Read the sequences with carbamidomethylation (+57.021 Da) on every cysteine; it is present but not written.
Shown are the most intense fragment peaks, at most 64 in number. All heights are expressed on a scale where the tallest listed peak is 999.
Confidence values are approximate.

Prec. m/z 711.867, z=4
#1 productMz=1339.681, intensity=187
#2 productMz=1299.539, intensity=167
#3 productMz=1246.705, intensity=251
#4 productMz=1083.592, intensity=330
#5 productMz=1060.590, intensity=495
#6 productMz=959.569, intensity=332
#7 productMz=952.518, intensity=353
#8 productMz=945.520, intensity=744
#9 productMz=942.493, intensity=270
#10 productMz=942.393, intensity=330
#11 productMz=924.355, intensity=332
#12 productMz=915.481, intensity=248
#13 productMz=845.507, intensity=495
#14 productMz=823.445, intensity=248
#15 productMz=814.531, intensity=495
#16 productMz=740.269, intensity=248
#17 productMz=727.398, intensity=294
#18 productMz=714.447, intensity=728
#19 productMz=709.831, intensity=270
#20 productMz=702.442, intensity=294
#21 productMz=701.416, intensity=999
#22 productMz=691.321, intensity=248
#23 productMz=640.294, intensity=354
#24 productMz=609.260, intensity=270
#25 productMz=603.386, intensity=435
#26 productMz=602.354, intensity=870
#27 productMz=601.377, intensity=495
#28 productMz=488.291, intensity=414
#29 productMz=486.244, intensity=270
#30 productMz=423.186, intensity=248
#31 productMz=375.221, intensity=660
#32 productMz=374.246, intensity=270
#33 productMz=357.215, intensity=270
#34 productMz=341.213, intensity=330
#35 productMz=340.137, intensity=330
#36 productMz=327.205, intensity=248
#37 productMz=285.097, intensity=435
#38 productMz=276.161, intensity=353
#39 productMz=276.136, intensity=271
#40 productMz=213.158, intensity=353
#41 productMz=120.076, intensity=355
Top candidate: LVQFLLMNPANDGGQWDMLVNIVEK 90%
Modifications: none
Intensity explained: 47%
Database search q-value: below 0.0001
Measured neutral mass: 2843.439 Da
Order not shown by the fragments: L1-V2, N8-W16, D17-L19, N21-I22, V23-K25
Assigned peaks:
mz,ion
213.158,b2
276.136,internal-QF
327.205,internal-LVN
341.213,b3
357.215,y3-H2O
374.246,internal-FLL
375.221,y3
488.291,b4
601.377,b5
602.354,y5
701.416,y6
714.447,b6
845.507,b7
942.493,b8-NH3
1060.590,y9
1339.681,b12-NH3

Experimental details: The sample was sourced from Homo sapiens. Shotgun proteome profiling of a human induced pluripotent stem cell line using a long monolithic silica C18 column without prefractionation. Replicate injections were measured to build a protein database; no experimental comparison is designed. The sample: material: induced pluripotent stem cells; strain: 32R1-P32. Protein cleavage by trypsin. Instrument: TripleTOF 5600.